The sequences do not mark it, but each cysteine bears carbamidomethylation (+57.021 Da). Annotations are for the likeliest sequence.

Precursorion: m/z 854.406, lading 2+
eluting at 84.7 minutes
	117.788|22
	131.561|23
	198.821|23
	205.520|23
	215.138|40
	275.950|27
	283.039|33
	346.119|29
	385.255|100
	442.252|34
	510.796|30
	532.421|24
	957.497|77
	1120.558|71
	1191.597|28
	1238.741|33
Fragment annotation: 385.255: y3 +PIR, 957.497: y8, 1120.558: y9 +Y, 1191.597: y10 +A, 215.138: a2, 346.119: CNA internal
Best match: EICNAYTELNDPIR
Chance of being right: 0.90
Monoisotopic mass: 1706.7934 Da
Cleavages seen: 4 of 13
From protein: Lysine--tRNA ligase (KARS1, A0A671XKX2)
Taxon: Sparus aurata

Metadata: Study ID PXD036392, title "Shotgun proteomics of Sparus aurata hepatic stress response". organism=Sparus aurata. Conditions of this sample: material: liver; trial: net handling; time: 45 days. For digestion, trypsin was used. MS instrument: Q Exactive.